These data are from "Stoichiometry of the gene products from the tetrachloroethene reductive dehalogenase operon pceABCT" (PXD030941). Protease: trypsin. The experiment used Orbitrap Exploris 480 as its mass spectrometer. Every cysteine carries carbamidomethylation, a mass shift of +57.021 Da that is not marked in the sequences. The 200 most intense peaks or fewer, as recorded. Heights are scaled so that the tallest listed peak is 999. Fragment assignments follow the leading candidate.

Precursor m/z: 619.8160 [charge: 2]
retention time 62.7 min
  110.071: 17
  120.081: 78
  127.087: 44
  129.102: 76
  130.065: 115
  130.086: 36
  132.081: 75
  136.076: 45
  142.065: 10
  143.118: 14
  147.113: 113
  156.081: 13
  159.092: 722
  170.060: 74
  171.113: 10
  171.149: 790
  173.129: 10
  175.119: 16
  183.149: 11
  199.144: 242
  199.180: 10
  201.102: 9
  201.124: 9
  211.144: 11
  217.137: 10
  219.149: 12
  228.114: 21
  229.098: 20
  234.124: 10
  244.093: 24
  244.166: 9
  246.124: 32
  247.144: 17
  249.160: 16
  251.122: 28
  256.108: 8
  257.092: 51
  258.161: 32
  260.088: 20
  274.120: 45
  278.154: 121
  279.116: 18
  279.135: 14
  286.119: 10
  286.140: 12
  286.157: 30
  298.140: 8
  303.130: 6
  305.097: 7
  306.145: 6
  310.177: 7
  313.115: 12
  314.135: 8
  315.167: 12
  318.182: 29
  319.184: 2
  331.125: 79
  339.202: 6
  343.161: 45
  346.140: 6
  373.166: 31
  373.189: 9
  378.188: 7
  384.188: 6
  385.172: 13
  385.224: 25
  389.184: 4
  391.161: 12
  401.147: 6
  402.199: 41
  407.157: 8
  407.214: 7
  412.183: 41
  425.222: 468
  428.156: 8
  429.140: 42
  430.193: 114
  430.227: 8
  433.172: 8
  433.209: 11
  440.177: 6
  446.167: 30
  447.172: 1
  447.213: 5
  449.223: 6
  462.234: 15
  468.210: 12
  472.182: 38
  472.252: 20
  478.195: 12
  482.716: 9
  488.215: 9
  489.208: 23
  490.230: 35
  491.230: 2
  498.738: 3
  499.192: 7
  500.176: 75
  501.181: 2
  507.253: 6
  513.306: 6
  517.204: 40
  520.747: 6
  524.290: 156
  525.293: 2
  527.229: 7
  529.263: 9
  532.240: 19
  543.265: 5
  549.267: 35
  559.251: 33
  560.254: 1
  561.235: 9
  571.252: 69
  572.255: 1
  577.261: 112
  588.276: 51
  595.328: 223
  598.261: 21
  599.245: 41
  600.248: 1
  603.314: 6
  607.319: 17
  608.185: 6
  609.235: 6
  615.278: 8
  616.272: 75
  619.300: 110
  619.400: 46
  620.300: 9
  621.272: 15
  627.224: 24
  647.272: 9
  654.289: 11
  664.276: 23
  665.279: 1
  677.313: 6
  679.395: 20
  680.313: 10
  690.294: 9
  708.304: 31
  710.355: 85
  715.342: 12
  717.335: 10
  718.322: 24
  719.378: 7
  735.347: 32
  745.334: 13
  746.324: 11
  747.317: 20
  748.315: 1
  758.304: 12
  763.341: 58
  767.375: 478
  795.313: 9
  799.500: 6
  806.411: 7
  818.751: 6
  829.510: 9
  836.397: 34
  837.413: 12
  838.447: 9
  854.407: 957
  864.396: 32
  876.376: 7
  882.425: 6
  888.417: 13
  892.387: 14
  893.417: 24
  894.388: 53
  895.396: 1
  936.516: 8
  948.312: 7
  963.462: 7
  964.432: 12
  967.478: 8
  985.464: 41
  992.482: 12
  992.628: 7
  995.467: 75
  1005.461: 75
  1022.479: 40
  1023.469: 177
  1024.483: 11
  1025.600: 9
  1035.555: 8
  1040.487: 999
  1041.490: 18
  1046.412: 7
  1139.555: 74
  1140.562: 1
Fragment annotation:
- y1, 147.113
- y2, 278.154
- y3, 425.222
- y4, 524.290
- y5, 595.328
- y6, 710.355
- y7, 767.375
- y7++, 384.188
- y8, 854.407
- y9, 1040.487
- y9++, 520.747
- y10, 1139.555
- b2, 199.144
- b3, 385.224
- b4, 472.252
- b7, 715.342
- y1-H2O, 129.102
- y1-NH3, 130.086
- y3-H2O, 407.214
- y8-H2O, 836.397
- y9-H2O, 1022.479
- y9-NH3, 1023.469
- a2, 171.149
- int AV-CO, 143.118
- int AV, 171.113
- int VF-CO, 219.149
- int GDA, 244.093
- int WS-CO, 246.124
- int VF, 247.144
- int FM-CO, 251.122
- int WS-H2O, 256.108
- int VW-CO, 258.161
- int SGD, 260.088
- int WS, 274.120
- int FM, 279.116
- int DAV, 286.140
- int VW, 286.157
- int AVF, 318.182
- int SGDA, 331.125
- int GDAV, 343.161
- int VWS, 373.189
- int VFM, 378.188
- int DAVF, 433.209
- int WSGD, 446.167
- int AVFM, 449.223
- Imm-F, 120.081
- Imm-W, 159.092
- int AVF 13C, 319.184
- int WSGD 13C, 447.172
- y4 13C, 525.293
- y9 13C, 1041.490
- y10 13C, 1140.562
Suggested sequence: VVWSGDAVFMK (very strong, 99%)
PTMs: none
Elemental formula: C58H87N13O15S
Precursor error: +0.7 ppm
Share of listed intensity explained: 69%
Peptide ends: one end was not made by the enzyme